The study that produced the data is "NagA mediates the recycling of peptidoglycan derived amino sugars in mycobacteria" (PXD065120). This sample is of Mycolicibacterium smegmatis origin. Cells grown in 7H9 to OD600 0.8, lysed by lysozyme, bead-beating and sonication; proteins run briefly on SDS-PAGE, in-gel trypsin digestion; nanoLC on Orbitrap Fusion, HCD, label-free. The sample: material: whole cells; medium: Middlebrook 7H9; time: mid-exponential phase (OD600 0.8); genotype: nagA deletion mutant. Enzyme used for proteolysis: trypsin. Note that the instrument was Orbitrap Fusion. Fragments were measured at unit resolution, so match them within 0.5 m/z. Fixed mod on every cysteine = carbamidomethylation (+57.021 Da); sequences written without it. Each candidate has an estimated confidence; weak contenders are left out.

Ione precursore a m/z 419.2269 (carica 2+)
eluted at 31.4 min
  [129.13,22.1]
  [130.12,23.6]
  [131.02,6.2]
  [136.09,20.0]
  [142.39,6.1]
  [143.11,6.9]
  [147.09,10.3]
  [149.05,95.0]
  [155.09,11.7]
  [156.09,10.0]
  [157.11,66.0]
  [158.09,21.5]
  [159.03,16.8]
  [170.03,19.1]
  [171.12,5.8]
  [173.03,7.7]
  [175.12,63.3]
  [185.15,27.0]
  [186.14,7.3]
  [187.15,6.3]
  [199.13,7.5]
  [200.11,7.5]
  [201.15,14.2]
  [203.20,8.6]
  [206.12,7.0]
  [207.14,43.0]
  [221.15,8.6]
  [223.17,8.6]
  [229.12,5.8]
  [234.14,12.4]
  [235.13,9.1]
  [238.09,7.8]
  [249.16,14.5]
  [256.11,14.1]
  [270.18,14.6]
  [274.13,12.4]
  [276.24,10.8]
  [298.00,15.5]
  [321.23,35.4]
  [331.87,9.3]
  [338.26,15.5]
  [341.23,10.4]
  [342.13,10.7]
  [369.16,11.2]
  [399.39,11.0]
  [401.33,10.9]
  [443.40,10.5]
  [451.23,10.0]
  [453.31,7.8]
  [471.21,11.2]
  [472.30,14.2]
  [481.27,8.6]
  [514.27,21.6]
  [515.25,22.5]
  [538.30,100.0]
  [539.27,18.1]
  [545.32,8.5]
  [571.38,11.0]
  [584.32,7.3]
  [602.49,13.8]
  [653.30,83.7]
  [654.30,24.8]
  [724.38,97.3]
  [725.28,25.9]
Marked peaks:
175.12,y1 +R
338.26,y2 +Y
451.23,y3 +L
538.30,y4 +S
653.30,y5 +D
724.38,y6 +A
185.15,b2 +IA
369.16,b4-H2O
157.11,a2
136.09,immonium Y
539.27,y4 isotope
654.30,y5 isotope
725.28,y6 isotope
Candidates:
* IADSLYR, secure
Modifications: none | Elemental formula: C37H60N10O12 | Bonds covered: 6 of 6 | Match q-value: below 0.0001 | Protein match: Metallo-beta-lactamase-like protein (MSMEI_6114, I7FMK6) | Residues: 7-13 | Organism: Mycolicibacterium smegmatis | Neutral mass: 836.439 Da | Order not shown by the fragments: none